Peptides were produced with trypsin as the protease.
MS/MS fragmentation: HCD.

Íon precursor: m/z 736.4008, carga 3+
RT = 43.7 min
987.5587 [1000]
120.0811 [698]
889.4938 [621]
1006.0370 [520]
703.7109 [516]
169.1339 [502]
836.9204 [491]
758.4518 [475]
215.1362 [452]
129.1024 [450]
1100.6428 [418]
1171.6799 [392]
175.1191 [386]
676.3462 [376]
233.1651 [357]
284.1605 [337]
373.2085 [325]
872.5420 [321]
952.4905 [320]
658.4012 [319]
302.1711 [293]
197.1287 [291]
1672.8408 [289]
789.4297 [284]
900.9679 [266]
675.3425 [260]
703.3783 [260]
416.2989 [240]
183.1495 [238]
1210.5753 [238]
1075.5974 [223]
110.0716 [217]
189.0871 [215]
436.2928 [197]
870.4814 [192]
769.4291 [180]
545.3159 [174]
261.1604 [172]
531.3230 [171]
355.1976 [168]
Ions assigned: [(169.1339, "a2"), (175.1191, "y1"), (197.1287, "b2"), (416.2989, "y3"), (436.2928, "internal-PPIK"), (531.3230, "y4"), (703.3783, "y19(3+)"), (703.7109, "y19(3+)+i"), (758.4518, "y6"), (836.9204, "y15(2+)"), (889.4938, "y7"), (900.9679, "y16(2+)"), (1006.0370, "y18(2+)"), (1075.5974, "y9"), (1672.8408, "y15")]
Assignment: VPPIKPNAGEESVMNLDKLR, probability 0.90
Formula: C96H163N27O30S; Monoisotopic mass: 2206.1780 Da; Mass error: +1.2 ppm; Intensity explained: 39%; Bond coverage: 10 of 19; Protein's organism: Homo sapiens
Another precursor seems to contribute: TSIAIDTIINQKR/2 at m/z 736.93, with b2 189.0871, b3 302.1711, b4 373.2085, y4 545.3159, y5 658.4012, y8 987.5587, y9 1100.6428, y10 1171.6799